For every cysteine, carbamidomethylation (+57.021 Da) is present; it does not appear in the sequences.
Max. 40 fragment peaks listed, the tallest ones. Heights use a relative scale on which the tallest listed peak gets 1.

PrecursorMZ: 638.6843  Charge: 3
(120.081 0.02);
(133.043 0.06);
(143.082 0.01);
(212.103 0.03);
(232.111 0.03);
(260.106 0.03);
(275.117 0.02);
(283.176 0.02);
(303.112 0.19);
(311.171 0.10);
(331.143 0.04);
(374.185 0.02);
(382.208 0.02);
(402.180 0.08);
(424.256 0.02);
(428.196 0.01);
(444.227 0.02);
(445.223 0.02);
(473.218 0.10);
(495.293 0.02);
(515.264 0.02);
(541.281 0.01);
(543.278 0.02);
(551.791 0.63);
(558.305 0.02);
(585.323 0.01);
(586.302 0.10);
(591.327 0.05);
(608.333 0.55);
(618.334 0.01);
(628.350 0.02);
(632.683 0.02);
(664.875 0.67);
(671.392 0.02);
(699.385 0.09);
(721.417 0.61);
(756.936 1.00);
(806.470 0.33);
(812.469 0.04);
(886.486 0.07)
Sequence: AACVALLLPGAPARGYTGR
Confidence in the match: 0.90
Formula: C84H140N26O23S | Error: +0.3 ppm | Share of listed intensity explained: 94% | Neutral mass: 1913.031 Da
Fragment ions: 756.936 = y15²⁺; 664.875 = y13²⁺; 551.791 = y11²⁺; 721.417 = y14²⁺; 608.333 = y12²⁺; 806.470 = y16²⁺; 303.112 = b3; 473.218 = b5; 586.302 = b6; 699.385 = b7; 402.180 = b4; 886.486 = y17²⁺; 133.043 = C(cam) immonium; 591.327 = y17³⁺; 331.143 = int(ACV); 812.469 = b8; 232.111 = int(CV-CO); 260.106 = int(CV); 445.223 = a5; 374.185 = a4; 558.305 = a6; 444.227 = int(CVAL); 275.117 = a3; 543.278 = y11-NH3²⁺; 671.392 = a7; 632.683 = parent-H2O³⁺; 143.082 = b2

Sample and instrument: Experimental condition: run type: standard. Fragmentation technique: HCD. Origin: chemical peptide synthesis.